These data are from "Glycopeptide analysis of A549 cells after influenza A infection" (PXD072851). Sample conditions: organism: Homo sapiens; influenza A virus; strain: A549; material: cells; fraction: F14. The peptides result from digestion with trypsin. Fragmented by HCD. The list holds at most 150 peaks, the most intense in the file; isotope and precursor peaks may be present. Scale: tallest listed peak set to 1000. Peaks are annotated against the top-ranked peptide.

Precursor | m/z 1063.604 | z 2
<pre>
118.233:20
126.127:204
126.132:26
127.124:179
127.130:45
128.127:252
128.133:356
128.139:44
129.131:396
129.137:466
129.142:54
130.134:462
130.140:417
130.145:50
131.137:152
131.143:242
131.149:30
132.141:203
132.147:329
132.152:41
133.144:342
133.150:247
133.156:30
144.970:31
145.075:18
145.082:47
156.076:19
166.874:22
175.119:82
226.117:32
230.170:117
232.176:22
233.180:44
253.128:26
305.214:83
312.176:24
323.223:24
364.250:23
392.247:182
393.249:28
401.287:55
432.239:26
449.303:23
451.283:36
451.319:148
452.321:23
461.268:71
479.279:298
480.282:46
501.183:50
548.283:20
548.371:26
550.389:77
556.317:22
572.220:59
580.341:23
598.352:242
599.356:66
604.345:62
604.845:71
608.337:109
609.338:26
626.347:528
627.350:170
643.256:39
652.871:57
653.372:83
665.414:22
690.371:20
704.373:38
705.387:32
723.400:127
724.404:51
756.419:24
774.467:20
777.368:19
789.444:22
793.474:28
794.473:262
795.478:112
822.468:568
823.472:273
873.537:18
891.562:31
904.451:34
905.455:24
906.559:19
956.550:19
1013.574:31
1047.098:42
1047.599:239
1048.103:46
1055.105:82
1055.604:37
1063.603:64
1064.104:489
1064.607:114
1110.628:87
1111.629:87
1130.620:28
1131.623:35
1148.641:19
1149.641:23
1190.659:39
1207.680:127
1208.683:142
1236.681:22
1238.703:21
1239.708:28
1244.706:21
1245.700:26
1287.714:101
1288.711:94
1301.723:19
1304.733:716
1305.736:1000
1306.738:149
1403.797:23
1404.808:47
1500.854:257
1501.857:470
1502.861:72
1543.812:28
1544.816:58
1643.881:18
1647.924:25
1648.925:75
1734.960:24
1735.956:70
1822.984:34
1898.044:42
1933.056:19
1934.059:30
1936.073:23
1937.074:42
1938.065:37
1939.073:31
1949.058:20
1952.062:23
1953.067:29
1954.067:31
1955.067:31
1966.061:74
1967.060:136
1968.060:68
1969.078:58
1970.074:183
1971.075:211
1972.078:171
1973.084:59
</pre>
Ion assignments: 175.119 (y1), 401.287 (y3), 956.550 (y9), 1013.574 (y10), 1110.628 (y11), 1207.680 (y12), 604.345 (y12(2+)), 1304.733 (y13), 652.871 (y13(2+)), 1403.797 (y14), 1500.854 (y15), 1647.924 (y16), 1734.960 (y17), 392.247 (b1), 479.279 (b2), 626.347 (b3), 723.400 (b4), 822.468 (b5), 1190.659 (y12-NH3), 1287.714 (y13-NH3), 461.268 (b2-H2O), 608.337 (b3-H2O), 705.387 (b4-H2O), 1934.059 (b17-H2O), 364.250 (a1), 451.283 (a2), 598.352 (a3), 794.473 (a5), 1063.603 (parent(2+)), 226.117 (internal PGA), 548.283 (internal PPPGAQ), 305.214 (intact tag), 126.127 (reporter ion), 126.132 (reporter ion), 127.124 (reporter ion), 127.130 (reporter ion), 128.127 (reporter ion), 128.133 (reporter ion), 128.139 (reporter ion), 129.131 (reporter ion), 129.137 (reporter ion), 129.142 (reporter ion), 130.134 (reporter ion), 130.140 (reporter ion), 130.145 (reporter ion), 131.137 (reporter ion), 131.143 (reporter ion), 131.149 (reporter ion), 132.141 (reporter ion), 132.147 (reporter ion), 132.152 (reporter ion), 133.144 (reporter ion), 133.150 (reporter ion), 133.156 (reporter ion), 393.249 (b1 M+1), 480.282 (b2 M+1), 599.356 (a3 M+1), 604.845 (y12(2+) M+1), 609.338 (b3-H2O M+1), 627.350 (b3 M+1), 653.372 (y13(2+) M+1), 724.404 (b4 M+1), 795.478 (a5 M+1), 823.472 (b5 M+1), 1111.629 (y11 M+1), 1208.683 (y12 M+1), 1288.711 (y13-NH3 M+1), 1305.736 (y13 M+1), 1306.738 (y13 M+2)
Best hit: [+304.2071]-SSFPVPPPGAQGVAELLR
Confidence: 0.99
Modified residues: a TMTpro tag on the N-terminus | Matched intensity: 71% | Cleavages seen: 11 of 17 | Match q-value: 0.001 | Source protein: Malonyl-CoA-acyl carrier protein transacylase, mitochondrial (MCAT, Q8IVS2) | Organism: Homo sapiens | Termini: one end was not made by the enzyme